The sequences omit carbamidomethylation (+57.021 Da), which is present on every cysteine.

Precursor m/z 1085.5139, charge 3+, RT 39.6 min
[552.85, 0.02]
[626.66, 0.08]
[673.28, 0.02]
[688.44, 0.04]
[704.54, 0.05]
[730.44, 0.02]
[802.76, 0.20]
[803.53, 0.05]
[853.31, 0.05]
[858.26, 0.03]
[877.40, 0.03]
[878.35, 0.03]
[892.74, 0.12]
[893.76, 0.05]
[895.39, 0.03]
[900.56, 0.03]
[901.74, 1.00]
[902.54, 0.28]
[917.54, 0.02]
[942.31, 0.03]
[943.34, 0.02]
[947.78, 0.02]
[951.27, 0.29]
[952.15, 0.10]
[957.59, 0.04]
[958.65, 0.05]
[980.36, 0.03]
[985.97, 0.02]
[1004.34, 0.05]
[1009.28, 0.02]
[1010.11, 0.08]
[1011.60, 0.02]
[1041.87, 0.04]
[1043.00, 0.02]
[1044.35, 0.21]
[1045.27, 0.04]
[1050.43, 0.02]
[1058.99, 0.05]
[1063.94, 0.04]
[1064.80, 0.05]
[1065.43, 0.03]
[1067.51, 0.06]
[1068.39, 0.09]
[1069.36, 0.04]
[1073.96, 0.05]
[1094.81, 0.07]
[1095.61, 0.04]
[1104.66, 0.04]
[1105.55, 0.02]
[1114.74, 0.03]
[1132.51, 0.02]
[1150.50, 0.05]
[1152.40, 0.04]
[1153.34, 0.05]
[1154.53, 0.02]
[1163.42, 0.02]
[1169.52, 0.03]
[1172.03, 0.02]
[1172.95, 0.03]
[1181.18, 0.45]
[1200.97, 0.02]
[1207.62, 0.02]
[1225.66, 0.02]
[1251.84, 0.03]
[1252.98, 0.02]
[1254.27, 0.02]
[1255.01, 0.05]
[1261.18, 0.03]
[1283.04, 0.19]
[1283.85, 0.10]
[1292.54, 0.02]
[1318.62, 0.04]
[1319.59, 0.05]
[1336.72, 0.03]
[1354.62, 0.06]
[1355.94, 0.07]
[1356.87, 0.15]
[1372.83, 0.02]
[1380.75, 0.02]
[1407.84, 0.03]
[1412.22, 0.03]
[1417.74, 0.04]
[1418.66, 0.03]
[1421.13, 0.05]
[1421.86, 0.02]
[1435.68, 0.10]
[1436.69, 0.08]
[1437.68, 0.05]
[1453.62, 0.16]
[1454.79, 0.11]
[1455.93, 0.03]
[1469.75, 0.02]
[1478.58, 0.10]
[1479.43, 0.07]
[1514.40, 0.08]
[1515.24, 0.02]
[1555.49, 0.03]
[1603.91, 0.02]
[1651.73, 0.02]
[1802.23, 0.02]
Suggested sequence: EVADEM[+15.9949]GFGDTWVPTPVGVFFGPDGTKTPGK, 99%
Formula: C148H216N34O47S | Monoisotopic mass: 3253.5278 Da | Precursor mass error: -2.4 ppm | Backbone bonds with an ion: 15 of 30 | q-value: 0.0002
Peak assignments: 901.74 is y18^2; 951.27 is y19^2; 1044.35 is y20^2; 802.76 is y16^2; 1283.04 is y25^2; 1453.62 is b13; 892.74 is y18-H2O^2; 1454.79 is b13 iso1; 1435.68 is b13-H2O; 1478.58 is y28^2; 626.66 is y12^2; 1436.69 is b13-H2O iso1; 1094.81 is y21^2; 1354.62 is b12; 1067.51 is b10; 1150.50 is b11-H2O; 688.44 is y7; 957.59 is y10; 1104.66 is y11; 900.56 is y9; 1407.84 is y14; 877.40 is b8-H2O; 895.39 is b8; 673.28 is b6-H2O; 1254.27 is y24^2; 1603.91 is y16; 1651.73 is b15; 1105.55 is y11 iso1

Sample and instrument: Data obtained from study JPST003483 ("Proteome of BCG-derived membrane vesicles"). Sample organism: Mycobacterium tuberculosis variant bovis BCG. Experimental condition: strain: BCG; material: membrane vesicles; extract: SDS-PAGE in-gel tryptic digest. The protein sample was treated with trypsin for digestion. Data were collected on LTQ Orbitrap Velos Pro. Expect fragment mass errors of up to 0.5 m/z.